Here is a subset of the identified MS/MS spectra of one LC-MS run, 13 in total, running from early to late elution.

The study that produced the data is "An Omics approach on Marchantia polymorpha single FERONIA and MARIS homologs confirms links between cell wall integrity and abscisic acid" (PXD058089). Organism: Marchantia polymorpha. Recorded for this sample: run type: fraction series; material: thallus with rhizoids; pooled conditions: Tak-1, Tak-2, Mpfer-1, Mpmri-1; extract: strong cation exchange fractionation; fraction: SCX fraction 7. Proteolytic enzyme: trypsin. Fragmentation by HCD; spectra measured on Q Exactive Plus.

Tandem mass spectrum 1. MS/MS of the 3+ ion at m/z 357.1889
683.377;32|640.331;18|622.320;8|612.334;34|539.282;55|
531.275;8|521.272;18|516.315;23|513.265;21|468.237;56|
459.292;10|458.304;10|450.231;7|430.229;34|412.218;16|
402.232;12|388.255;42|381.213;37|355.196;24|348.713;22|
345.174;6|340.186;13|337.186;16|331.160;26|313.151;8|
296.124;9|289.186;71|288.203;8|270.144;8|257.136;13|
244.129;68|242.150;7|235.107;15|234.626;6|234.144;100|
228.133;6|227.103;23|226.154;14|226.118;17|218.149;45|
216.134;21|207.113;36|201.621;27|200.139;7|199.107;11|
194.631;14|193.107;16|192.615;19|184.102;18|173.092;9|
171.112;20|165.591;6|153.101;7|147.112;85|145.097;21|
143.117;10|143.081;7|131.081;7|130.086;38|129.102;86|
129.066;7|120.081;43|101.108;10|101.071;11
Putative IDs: {"KDSVTASFSK": "99%"}
Molecular formula: C46H76N12O17
From protein: Peroxidase (AXG93_2956s1350, A0A176WD29)
Position in protein: 156-165
Annotated peaks: 101.108 is a1, 120.081 is immonium F, 129.102 is y1-H2O, 130.086 is y1-NH3, 145.097 is int. TA-CO, 147.112 is y1, 173.092 is int. TA, 207.113 is int. SF-CO, 216.134 is a2, 226.118 is b2-H2O, 227.103 is b2-NH3, 234.144 is y2, 234.626 is y4 2+, 235.107 is int. SF, 244.129 is b2, 257.136 is b5-H2O 2+, 270.144 is y5 2+, 313.151 is b3-H2O, 331.160 is b3, 345.174 is b7 2+, 381.213 is y3, 402.232 is a4, 412.218 is b4-H2O, 430.229 is b4, 450.231 is y4-H2O, 513.265 is b5-H2O, 521.272 is y5-H2O, 531.275 is b5, 539.282 is y5, 622.320 is y6-H2O, 640.331 is y6
Probably mixed in: KPELSGAVAAK (3+, m/z 357.54): 218.149 is y2, 226.154 is b2, 289.186 is y3, 355.196 is b3, 388.255 is y4, 459.292 is y5, 516.315 is y6, 612.334 is b6

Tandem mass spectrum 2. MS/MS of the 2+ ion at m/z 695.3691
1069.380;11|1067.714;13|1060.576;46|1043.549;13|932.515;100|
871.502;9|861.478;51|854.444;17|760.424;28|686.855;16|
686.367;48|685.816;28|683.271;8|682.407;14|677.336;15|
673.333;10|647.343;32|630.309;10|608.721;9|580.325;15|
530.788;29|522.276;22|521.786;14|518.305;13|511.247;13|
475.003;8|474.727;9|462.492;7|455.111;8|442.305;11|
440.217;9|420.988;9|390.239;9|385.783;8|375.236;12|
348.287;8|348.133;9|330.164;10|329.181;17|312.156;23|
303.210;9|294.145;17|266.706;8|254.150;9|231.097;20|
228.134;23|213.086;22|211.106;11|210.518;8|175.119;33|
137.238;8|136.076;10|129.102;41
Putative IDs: {"ETVQATIEQSKR": "99%"}
Molecular formula: C57H100N18O22
Annotated peaks: 175.119 is y1, 213.086 is b2-H2O, 228.134 is int. VQ, 231.097 is b2, 303.210 is y2, 312.156 is b3-H2O, 329.181 is int. TVQ, 330.164 is b3, 390.239 is y3, 440.217 is b4-H2O, 511.247 is b5-H2O, 518.305 is y4, 521.786 is y9-H2O 2+, 522.276 is y9-NH3 2+, 530.788 is y9 2+, 580.325 is y10 2+, 630.309 is b6, 647.343 is y5, 686.367 is precursor-H2O 2+, 686.855 is precursor-NH3 2+, 760.424 is y6, 861.478 is y7, 932.515 is y8, 1043.549 is y9-NH3, 1060.576 is y9

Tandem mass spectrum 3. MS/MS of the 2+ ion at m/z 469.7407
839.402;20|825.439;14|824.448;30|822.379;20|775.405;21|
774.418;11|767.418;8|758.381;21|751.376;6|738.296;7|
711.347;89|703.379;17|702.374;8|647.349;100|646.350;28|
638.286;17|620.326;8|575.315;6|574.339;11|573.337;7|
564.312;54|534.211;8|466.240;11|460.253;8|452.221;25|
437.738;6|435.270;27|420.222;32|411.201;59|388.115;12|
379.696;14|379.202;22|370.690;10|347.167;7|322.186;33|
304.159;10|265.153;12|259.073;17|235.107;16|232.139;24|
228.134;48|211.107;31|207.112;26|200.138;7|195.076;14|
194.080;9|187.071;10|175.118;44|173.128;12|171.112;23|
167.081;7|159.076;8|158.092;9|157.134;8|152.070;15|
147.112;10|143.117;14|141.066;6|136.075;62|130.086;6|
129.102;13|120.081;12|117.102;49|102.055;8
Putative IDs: {"VQM[Oxidation]ELFR": "99%"}
Molecular formula: C41H67N11O12S
Annotated peaks: 102.055 is immonium E, 120.081 is immonium F, 158.092 is y1-NH3, 175.118 is y1, 200.138 is a2, 211.107 is b2-NH3, 228.134 is b2, 322.186 is y2, 411.201 is y6-H2O 2+, 435.270 is y3, 437.738 is precursor-CH4SO 2+, 564.312 is y4, 647.349 is y5-CH4SO, 711.347 is y5, 775.405 is y6-CH4SO, 822.379 is y6-NH3, 839.402 is y6

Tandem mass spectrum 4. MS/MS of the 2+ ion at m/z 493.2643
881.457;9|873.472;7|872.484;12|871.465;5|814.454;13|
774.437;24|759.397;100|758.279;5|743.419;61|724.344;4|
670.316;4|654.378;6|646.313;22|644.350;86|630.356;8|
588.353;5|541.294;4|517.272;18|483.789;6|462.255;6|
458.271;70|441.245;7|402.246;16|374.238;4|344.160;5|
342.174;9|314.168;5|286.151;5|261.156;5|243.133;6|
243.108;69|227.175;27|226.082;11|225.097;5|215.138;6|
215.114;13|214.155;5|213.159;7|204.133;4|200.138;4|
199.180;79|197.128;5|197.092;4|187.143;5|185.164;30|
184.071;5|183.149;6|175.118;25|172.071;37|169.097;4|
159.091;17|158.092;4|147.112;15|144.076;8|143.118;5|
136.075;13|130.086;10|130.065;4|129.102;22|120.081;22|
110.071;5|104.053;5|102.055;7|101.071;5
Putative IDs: {"NGAVWPSVR": "99%"}
Molecular formula: C44H68N14O12
From protein: Thaumatin-like protein (AXG93_2841s1270, A0A176WTI6)
Position in protein: 74-82
Annotated peaks: 144.076 is a2, 158.092 is y1-NH3, 159.091 is immonium W, 172.071 is b2, 175.118 is y1, 215.114 is a3, 225.097 is b3-H2O, 226.082 is b3-NH3, 243.108 is b3, 314.168 is y5-NH3 2+, 342.174 is b4, 441.245 is y4-NH3, 458.271 is y4, 644.350 is y5, 743.419 is y6, 814.454 is y7
Probably mixed in: IILEDVQR (2+, m/z 493.29): 227.175 is b2, 402.246 is y3, 517.272 is y4, 646.313 is y5, 759.397 is y6, 872.484 is y7

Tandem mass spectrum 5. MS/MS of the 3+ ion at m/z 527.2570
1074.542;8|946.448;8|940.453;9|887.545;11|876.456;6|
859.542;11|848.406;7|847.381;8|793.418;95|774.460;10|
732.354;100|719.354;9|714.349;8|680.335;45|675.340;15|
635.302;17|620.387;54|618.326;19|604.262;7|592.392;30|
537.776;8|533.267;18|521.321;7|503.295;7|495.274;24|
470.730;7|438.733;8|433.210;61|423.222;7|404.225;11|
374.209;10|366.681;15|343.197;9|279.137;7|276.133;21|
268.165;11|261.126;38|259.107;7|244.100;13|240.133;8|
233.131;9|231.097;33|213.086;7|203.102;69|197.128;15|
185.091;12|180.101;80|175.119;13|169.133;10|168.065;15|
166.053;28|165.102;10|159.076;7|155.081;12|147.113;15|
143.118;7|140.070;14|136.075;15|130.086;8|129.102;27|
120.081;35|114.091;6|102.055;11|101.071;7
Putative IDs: {"TEFQKVDPPDFEK": "90%"}
Molecular formula: C72H106N16O24
Annotated peaks: 101.071 is immonium Q, 102.055 is immonium E, 120.081 is immonium F, 129.102 is y1-H2O, 130.086 is y1-NH3, 147.113 is y1, 203.102 is a2, 213.086 is b2-H2O, 231.097 is b2, 343.197 is int. KVD, 366.681 is y6 2+, 404.225 is int. FQK, 423.222 is y3, 503.295 is int. FQKV, 533.267 is int. EFQK, 537.776 is y9 2+, 635.302 is y5, 675.340 is y11 2+, 714.349 is y6-H2O, 732.354 is y6, 847.381 is y7, 848.406 is b7, 946.448 is y8, 1074.542 is y9

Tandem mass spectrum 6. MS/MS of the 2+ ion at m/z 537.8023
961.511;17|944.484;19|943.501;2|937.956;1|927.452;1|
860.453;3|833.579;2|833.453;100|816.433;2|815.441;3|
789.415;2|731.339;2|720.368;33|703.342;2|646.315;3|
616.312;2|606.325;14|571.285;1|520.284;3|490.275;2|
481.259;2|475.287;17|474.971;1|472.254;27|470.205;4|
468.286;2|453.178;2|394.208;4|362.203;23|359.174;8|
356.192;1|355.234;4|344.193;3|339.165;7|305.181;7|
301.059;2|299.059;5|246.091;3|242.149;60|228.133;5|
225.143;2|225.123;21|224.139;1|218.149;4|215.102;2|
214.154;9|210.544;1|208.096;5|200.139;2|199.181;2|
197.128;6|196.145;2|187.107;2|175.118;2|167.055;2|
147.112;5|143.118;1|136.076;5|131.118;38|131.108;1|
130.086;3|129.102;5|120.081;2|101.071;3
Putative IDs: {"IQLNMLGSAK": "99%"}
Molecular formula: C46H83N13O14S
Annotated peaks: 101.071 is immonium Q, 129.102 is y1-H2O, 130.086 is y1-NH3, 147.112 is y1, 200.139 is y2-H2O, 214.154 is a2, 218.149 is y2, 224.139 is b2-H2O, 225.123 is b2-NH3, 228.133 is int. LN, 242.149 is b2, 246.091 is int. NM, 305.181 is y3, 344.193 is y4-H2O, 355.234 is b3, 356.192 is int. QLN, 359.174 is int. LNM, 362.203 is y4, 472.254 is y9-H2O 2+, 475.287 is y5, 481.259 is y9 2+, 606.325 is y6, 703.342 is y7-NH3, 720.368 is y7, 815.441 is y8-H2O, 816.433 is y8-NH3, 833.453 is y8, 943.501 is y9-H2O, 944.484 is y9-NH3, 961.511 is y9

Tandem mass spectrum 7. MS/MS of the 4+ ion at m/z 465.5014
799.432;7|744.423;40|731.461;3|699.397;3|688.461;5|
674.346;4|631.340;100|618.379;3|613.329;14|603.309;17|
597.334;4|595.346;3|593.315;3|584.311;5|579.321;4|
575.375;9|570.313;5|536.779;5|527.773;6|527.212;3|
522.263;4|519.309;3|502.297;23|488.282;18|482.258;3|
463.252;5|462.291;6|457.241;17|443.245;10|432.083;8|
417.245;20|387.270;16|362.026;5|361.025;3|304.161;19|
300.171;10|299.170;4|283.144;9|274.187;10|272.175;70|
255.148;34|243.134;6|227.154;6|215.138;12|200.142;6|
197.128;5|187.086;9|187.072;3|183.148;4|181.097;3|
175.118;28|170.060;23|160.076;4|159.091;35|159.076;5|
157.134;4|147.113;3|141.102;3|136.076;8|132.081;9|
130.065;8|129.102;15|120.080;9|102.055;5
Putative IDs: {"ELKEISKDEIADALER": "99%"}
Molecular formula: C79H135N21O30
Annotated peaks: 102.055 is a1, 175.118 is y1, 215.138 is a2, 243.134 is b2, 304.161 is y2, 417.245 is y3, 463.252 is b8-H2O 2+, 482.258 is b4-H2O, 488.282 is y4, 527.773 is b9-H2O 2+, 536.779 is b9 2+, 584.311 is b10-H2O 2+, 593.315 is b10 2+, 595.346 is b5-H2O, 603.309 is y5, 674.346 is y6

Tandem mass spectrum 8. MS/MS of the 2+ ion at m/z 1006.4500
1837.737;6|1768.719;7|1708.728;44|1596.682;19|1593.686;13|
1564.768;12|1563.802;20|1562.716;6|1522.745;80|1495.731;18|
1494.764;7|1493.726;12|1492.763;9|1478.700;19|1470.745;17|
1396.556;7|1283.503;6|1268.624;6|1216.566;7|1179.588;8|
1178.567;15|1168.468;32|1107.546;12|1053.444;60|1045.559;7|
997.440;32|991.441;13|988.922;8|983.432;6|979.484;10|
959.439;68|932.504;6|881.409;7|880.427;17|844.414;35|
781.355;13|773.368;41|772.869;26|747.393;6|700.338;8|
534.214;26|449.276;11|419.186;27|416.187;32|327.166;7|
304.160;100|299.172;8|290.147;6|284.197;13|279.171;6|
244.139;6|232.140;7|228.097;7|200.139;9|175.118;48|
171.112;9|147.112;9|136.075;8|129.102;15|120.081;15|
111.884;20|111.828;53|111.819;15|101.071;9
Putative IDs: {"SRGDSILDDGSLFDDDER": "99%"}
Molecular formula: C81H126N24O36
Annotated peaks: 120.081 is immonium F, 175.118 is y1, 244.139 is b2, 304.160 is y2, 416.187 is b4, 419.186 is y3, 534.214 is y4, 844.414 is b8, 959.439 is b9, 997.440 is precursor-H2O 2+, 1053.444 is y9, 1168.468 is y10, 1216.566 is b12, 1283.503 is y11, 1593.686 is b15, 1596.682 is y14, 1708.728 is b16

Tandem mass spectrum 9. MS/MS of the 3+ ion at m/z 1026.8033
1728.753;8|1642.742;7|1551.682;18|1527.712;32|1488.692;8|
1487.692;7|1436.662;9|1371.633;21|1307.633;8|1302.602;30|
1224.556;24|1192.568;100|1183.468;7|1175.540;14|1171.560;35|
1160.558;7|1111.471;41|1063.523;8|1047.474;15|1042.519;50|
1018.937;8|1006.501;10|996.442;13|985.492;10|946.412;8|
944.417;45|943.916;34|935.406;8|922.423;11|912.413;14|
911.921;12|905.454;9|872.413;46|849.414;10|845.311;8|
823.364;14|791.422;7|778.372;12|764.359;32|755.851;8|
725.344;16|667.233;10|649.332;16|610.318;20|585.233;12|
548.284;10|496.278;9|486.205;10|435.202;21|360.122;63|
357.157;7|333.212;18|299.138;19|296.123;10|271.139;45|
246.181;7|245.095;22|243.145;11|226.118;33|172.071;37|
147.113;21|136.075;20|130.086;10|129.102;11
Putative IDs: {"GNVVGLNHNTGEPM[Oxidation]DPQMEGIFDNYSVK": "99%"}
Molecular formula: C131H200N36O46S2
From protein: T-complex protein 1 subunit zeta (AXG93_777s1070, A0A176VNV5)
Position in protein: 545-572
Annotated peaks: 129.102 is y1-H2O, 130.086 is y1-NH3, 136.075 is immonium Y, 147.113 is y1, 172.071 is b2, 226.118 is int. PQ, 243.145 is a3, 245.095 is int. PM[Oxidation], 246.181 is y2, 271.139 is b3, 333.212 is y3, 357.157 is int. PQM, 360.122 is int. PM[Oxidation]D, 496.278 is y4, 585.233 is int. PM[Oxidation]DPQ, 610.318 is y5, 725.344 is y6, 755.851 is y13-NH3 2+, 764.359 is y13 2+, 872.413 is y7, 905.454 is b9, 911.921 is y16-CH4SO 2+, 935.406 is y16-NH3 2+, 943.916 is y16 2+, 944.417 is y16 2+ isotope, 985.492 is y8, 1006.501 is b10, 1018.937 is b19 2+, 1042.519 is y9, 1063.523 is b11, 1171.560 is y10, 1175.540 is b12-NH3, 1192.568 is b12, 1302.602 is y11, 1436.662 is b14, 1487.692 is b15-CH4SO, 1488.692 is b15-CH4SO isotope, 1527.712 is y13, 1551.682 is b15, 1642.742 is y14

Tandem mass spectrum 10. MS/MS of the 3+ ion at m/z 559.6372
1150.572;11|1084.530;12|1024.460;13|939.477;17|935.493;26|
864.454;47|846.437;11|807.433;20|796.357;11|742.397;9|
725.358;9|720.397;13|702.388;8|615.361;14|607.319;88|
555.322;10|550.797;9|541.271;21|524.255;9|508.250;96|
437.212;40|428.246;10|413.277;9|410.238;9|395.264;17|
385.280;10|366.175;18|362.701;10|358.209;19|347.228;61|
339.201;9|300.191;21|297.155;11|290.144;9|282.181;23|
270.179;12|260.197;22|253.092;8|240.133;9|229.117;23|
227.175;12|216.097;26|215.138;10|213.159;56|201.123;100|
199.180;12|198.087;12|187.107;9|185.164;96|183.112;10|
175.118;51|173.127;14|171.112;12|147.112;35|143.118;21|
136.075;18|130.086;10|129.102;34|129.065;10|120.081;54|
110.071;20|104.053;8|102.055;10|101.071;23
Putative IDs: {"VLGASVSQAGSLVAFDR": "99%"}
Molecular formula: C73H121N21O24
Annotated peaks: 101.071 is immonium Q, 120.081 is immonium F, 129.065 is int. GA, 143.118 is int. LG-CO, 171.112 is int. LG, 173.127 is int. SL-CO, 175.118 is y1, 183.112 is int. SL-H2O, 185.164 is a2, 187.107 is int. SV, 198.087 is int. SQ-H2O, 201.123 is int. SL, 213.159 is b2, 216.097 is int. SQ, 270.179 is b3, 282.181 is int. SLV-H2O, 290.144 is y2, 300.191 is int. SLV, 410.238 is b5-H2O, 428.246 is b5, 437.212 is y3, 508.250 is y4, 607.319 is y5, 702.388 is y6-H2O, 720.397 is y6, 742.397 is b8, 807.433 is y7, 846.437 is y8-H2O, 864.454 is y8, 935.493 is y9, 939.477 is b11-H2O, 1150.572 is y11

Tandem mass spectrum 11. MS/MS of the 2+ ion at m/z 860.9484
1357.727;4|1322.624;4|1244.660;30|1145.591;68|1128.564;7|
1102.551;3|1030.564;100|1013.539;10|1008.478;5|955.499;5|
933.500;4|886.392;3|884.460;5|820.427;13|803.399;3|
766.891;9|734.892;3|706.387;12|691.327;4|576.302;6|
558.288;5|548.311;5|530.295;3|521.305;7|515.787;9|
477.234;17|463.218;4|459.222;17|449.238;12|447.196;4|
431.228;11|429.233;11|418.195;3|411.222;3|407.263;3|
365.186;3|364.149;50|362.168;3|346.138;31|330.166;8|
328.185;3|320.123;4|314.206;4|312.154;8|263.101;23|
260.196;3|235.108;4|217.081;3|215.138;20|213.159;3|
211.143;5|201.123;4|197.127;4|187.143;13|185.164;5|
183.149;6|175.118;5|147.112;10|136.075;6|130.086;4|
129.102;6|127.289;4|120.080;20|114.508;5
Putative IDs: {"FDTLVDPLNGQNFIK": "99%"}
Molecular formula: C79H121N19O24
Annotated peaks: 120.080 is immonium F, 129.102 is y1-H2O, 130.086 is y1-NH3, 147.112 is y1, 183.149 is int. PL-CO, 185.164 is int. LV-CO, 187.143 is int. TL-CO, 197.127 is int. TL-H2O, 211.143 is int. PL, 213.159 is int. LV, 215.138 is int. TL, 217.081 is int. DT, 235.108 is a2, 260.196 is y2, 263.101 is b2, 312.154 is int. VDP, 314.206 is int. TLV, 328.185 is int. LVD, 330.166 is int. DTL, 346.138 is b3-H2O, 364.149 is b3, 407.263 is y3, 429.233 is int. DTLV, 447.196 is int. GQNF, 449.238 is a4, 459.222 is b4-H2O, 477.234 is b4, 515.787 is y9 2+, 521.305 is y4, 558.288 is b5-H2O, 576.302 is b5, 691.327 is b6, 706.387 is y6, 803.399 is y7-NH3, 820.427 is y7, 1013.539 is y9-NH3, 1030.564 is y9, 1128.564 is y10-NH3, 1145.591 is y10, 1244.660 is y11

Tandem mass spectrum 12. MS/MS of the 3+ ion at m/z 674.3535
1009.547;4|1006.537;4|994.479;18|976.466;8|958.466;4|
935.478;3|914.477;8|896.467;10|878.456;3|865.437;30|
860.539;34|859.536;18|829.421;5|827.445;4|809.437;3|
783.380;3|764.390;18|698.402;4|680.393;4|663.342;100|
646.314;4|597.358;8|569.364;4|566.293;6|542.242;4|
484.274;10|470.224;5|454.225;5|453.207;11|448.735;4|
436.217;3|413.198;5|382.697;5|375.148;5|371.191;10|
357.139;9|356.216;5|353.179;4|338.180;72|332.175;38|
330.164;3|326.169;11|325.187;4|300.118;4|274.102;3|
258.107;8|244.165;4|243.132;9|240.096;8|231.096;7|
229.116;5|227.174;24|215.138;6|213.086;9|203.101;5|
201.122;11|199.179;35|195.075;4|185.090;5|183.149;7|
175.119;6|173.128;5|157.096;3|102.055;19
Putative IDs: {"LLEQLTESLETTPIDYR": "99%"}
Molecular formula: C89H145N21O32
From protein: Histidine-containing phosphotransfer protein (AXG93_2752s2180, A0A176VV06)
Position in protein: 167-183
Annotated peaks: 102.055 is immonium E, 173.128 is int. SL-CO, 175.119 is y1, 185.090 is int. TT-H2O, 199.179 is a2, 201.122 is int. SL, 203.101 is int. TT, 213.086 is int. TE-H2O, 215.138 is int. LT, 227.174 is b2, 229.116 is int. ID, 231.096 is int. TE, 240.096 is int. EQ-H2O, 243.132 is int. LE, 258.107 is int. EQ, 326.169 is int. PID, 330.164 is int. ESL, 332.175 is y5 2+, 338.180 is y2, 353.179 is int. LEQ-H2O, 356.216 is b3, 371.191 is int. LEQ, 382.697 is y6 2+, 453.207 is y3, 484.274 is b4, 566.293 is y4, 569.364 is a5, 597.358 is b5, 646.314 is y5-NH3, 663.342 is y5, 680.393 is b6-H2O, 698.402 is b6, 764.390 is y6, 809.437 is b7-H2O, 827.445 is b7, 865.437 is y7, 896.467 is b8-H2O, 914.477 is b8, 976.466 is y8-H2O, 994.479 is y8, 1009.547 is b9-H2O

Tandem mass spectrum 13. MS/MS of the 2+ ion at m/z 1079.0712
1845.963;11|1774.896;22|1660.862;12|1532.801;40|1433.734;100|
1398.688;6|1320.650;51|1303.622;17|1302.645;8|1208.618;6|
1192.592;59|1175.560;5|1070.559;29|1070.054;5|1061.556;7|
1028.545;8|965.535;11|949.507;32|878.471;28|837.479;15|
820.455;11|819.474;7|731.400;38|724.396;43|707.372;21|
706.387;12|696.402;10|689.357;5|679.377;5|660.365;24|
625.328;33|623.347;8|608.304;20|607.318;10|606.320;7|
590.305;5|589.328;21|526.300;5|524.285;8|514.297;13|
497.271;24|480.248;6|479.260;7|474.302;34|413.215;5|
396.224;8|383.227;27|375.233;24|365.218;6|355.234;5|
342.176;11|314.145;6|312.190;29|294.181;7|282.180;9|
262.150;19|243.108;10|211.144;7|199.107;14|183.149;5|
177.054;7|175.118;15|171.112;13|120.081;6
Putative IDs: {"TPLANQVLQNEAFAADVLSR": "99%"}
Molecular formula: C94H153N27O31
From protein: Thioredoxin-like protein 4B (AXG93_3217s1310, A0A176VY82)
Position in protein: 203-222
Annotated peaks: 120.081 is immonium F, 171.112 is a2, 175.118 is y1, 183.149 is int. PL-CO, 199.107 is b2, 211.144 is int. PL, 243.108 is int. NQ, 262.150 is y2, 282.180 is int. PLA, 294.181 is b3-H2O, 312.190 is b3, 314.145 is int. ANQ, 342.176 is int. NQV, 355.234 is a4, 365.218 is b4-H2O, 375.233 is y3, 383.227 is b4, 396.224 is int. PLAN, 413.215 is int. ANQV, 474.302 is y4, 479.260 is b5-H2O, 480.248 is b5-NH3, 497.271 is b5, 589.328 is y5, 607.318 is b6-H2O, 608.304 is b6-NH3, 623.347 is int. PLANQV, 625.328 is b6, 660.365 is y6, 696.402 is a7, 706.387 is b7-H2O, 707.372 is b7-NH3, 724.396 is b7, 731.400 is y7, 819.474 is b8-H2O, 820.455 is b8-NH3, 837.479 is b8, 878.471 is y8, 949.507 is y9, 965.535 is b9, 1028.545 is y19 2+, 1070.054 is precursor-H2O 2+, 1070.559 is precursor-NH3 2+, 1175.560 is y11-NH3, 1192.592 is y11, 1208.618 is b11, 1302.645 is y12-H2O, 1303.622 is y12-NH3, 1320.650 is y12, 1433.734 is y13, 1532.801 is y14, 1660.862 is y15, 1774.896 is y16